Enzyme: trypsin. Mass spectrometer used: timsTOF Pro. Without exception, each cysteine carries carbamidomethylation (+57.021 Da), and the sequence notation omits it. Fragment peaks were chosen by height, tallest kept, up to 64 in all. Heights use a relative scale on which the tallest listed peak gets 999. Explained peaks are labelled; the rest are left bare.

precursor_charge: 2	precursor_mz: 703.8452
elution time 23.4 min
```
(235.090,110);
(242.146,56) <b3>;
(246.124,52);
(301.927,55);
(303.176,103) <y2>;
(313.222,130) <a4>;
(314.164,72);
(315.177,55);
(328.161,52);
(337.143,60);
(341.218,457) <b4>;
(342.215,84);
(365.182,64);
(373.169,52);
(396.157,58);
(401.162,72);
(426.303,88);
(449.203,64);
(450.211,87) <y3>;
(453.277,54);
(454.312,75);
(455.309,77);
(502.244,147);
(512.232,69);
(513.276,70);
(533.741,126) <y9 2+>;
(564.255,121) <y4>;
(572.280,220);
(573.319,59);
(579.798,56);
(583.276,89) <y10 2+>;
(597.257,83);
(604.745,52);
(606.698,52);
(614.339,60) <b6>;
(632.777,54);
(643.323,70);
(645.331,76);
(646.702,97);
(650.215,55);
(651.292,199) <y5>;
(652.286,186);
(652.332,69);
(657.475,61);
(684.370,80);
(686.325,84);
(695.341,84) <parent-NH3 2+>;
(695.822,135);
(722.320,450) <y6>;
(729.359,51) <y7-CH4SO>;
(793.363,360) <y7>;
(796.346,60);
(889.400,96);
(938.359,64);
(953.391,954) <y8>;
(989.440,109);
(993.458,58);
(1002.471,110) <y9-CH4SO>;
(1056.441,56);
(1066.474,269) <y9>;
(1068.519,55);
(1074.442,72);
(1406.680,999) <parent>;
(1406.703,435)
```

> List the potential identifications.
IGAVICAASNM[Oxidation]QR - 99%

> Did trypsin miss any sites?
Count: 0.

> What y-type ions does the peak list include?
y2, y3, y4, y5, y6, y7, y8, y9 and y10.

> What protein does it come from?
3-oxoacyl-(Acyl-carrier-protein) synthase III (CCNA_01509, A0A0H3C9K7), residues 118 to 130.